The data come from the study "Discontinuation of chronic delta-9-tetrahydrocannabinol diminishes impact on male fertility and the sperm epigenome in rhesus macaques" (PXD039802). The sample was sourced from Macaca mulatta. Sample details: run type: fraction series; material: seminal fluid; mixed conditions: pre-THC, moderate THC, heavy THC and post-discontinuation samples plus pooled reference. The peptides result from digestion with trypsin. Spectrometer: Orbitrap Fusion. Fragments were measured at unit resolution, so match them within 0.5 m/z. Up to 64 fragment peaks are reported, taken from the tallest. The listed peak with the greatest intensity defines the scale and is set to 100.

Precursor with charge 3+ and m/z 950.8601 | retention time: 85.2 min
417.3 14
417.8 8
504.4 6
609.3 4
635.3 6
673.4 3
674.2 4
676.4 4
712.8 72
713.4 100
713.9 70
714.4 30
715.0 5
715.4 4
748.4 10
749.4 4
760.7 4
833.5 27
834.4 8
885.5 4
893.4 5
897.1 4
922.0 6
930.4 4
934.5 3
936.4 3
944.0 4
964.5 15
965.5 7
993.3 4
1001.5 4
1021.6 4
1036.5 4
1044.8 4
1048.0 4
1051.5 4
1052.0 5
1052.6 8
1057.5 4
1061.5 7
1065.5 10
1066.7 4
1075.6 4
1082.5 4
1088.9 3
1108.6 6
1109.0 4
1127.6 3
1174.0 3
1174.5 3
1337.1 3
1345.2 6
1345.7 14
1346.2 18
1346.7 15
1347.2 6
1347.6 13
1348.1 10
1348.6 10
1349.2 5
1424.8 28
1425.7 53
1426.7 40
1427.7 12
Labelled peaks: 417.3 [y4(2+)]; 504.4 [b2]; 635.3 [b3]; 748.4 [b4]; 749.4 [b4 13C]; 833.5 [y4]; 834.4 [y4 13C]; 893.4 [y13(2+)]; 944.0 [y14(2+)]; 964.5 [b6]; 965.5 [b6 13C]; 1001.5 [y15(2+)]; 1052.0 [y16(2+)]; 1061.5 [y6]; 1065.5 [b7]; 1066.7 [b7 13C]; 1108.6 [y17(2+)]; 1346.7 [y9]
Top hit: (+304.21)-AQMITDTPITQEGVLDPERK(+304.21)
Reliability: 99%
Modifications: a TMTpro tag on the N-terminus and a TMTpro tag on K20
Theoretical neutral mass: 2849.5454 Da
Bonds covered: 9 of 19
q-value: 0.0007
Measured neutral mass: 2849.558 Da
Order taken from the database: A1-Q2, P8-Q11, E12-V14, L15-D16, P17-K20